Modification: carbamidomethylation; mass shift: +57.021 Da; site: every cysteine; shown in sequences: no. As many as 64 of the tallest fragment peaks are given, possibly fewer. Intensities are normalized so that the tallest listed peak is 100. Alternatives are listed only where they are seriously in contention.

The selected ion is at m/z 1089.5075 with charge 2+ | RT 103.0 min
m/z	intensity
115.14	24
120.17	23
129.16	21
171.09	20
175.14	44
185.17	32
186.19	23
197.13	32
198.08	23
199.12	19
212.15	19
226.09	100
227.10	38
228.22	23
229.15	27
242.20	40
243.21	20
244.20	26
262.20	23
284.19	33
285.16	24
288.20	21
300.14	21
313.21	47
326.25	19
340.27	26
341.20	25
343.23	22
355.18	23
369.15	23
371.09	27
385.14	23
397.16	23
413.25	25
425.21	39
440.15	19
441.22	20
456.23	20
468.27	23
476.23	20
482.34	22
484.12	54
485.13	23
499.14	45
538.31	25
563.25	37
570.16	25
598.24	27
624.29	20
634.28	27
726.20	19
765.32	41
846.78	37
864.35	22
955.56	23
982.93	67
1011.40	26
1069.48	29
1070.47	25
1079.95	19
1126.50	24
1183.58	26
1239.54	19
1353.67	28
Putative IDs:
* NPQANVVFVDESPM[Oxidation]AVDSSR [0.90]
Chemical formula: C91H144N26O34S
Monoisotopic mass: 2177.0059 Da
Precursor mass error: -2.5 ppm
Explained intensity: 13%
Backbone bonds with an ion: 7 of 19
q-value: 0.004
Measured neutral mass: 2177.000 Da
Stretches of unproven order: N1-P2, A4-V6, V7-M14, V16-S18
Labelled peaks:
115.14	24	n/a
120.17	23	imm F
129.16	21	n/a
171.09	20	n/a
175.14	44	y1
185.17	32	n/a
186.19	23	n/a
197.13	32	n/a
198.08	23	n/a
199.12	19	n/a
212.15	19	b2
226.09	100	n/a
227.10	38	n/a
228.22	23	n/a
229.15	27	n/a
242.20	40	n/a
243.21	20	n/a
244.20	26	y2-H2O
262.20	23	y2
284.19	33	n/a
285.16	24	n/a
288.20	21	n/a
300.14	21	n/a
313.21	47	n/a
326.25	19	n/a
340.27	26	b3
341.20	25	n/a
343.23	22	n/a
355.18	23	n/a
369.15	23	n/a
371.09	27	n/a
385.14	23	n/a
397.16	23	n/a
413.25	25	n/a
425.21	39	n/a
440.15	19	n/a
441.22	20	n/a
456.23	20	n/a
468.27	23	n/a
476.23	20	n/a
482.34	22	n/a
484.12	54	n/a
485.13	23	n/a
499.14	45	n/a
538.31	25	n/a
563.25	37	y5
570.16	25	n/a
598.24	27	n/a
624.29	20	b6
634.28	27	y6
726.20	19	n/a
765.32	41	n/a
846.78	37	n/a
864.35	22	n/a
955.56	23	n/a
982.93	67	n/a
1011.40	26	n/a
1069.48	29	n/a
1070.47	25	n/a
1079.95	19	n/a
1126.50	24	n/a
1183.58	26	n/a
1239.54	19	n/a
1353.67	28	n/a

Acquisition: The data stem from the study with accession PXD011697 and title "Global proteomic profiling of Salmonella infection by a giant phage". The sample was prepared from Salmonella phage SPN3US. Cleavage enzyme: trypsin. Measured on Orbitrap Fusion Lumos. The fragment scans are low resolution (about ±0.5 m/z).